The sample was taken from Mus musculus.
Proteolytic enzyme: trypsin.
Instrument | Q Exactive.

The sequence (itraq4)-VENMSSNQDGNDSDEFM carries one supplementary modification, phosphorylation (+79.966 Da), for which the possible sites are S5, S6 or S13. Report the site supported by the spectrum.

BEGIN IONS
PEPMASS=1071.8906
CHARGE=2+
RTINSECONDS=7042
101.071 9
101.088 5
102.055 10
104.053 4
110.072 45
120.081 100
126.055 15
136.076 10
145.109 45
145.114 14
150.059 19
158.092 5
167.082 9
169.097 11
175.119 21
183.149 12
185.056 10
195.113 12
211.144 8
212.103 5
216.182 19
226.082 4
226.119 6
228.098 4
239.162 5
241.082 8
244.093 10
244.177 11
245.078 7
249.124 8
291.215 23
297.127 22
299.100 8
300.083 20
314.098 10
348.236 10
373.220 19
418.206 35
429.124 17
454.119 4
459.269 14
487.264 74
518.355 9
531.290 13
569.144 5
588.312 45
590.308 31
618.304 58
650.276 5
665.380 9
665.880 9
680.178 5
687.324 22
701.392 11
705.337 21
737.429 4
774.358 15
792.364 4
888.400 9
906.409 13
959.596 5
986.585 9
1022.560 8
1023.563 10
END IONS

The modification is located at S13, i.e. (itraq4)-VENMSSNQDGNDS(ph)DEFM. The ion evidence from b6 at 792.364 and b7 at 906.409 matches a modified S13 and not a modification on S6. Ion(s) b5 at 705.337, b6 at 792.364 and b7 at 906.409: match for S13, no match for S5.

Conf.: 99%
Annotation:
ion	m/z
immonium Q	101.071
immonium E	102.055
immonium M	104.053
immonium F	120.081
cleaved tag	145.109
y1	150.059
a1	216.182
internal EN-H2O	226.082
internal EN	244.093
b1	244.177
internal DE	245.078
y2	297.127
b2	373.220
a3	459.269
b3	487.264
a4	590.308
b4	618.304
b5-H2O	687.324
b5	705.337
b6-H2O	774.358
b6	792.364
b7-H2O	888.400
b7	906.409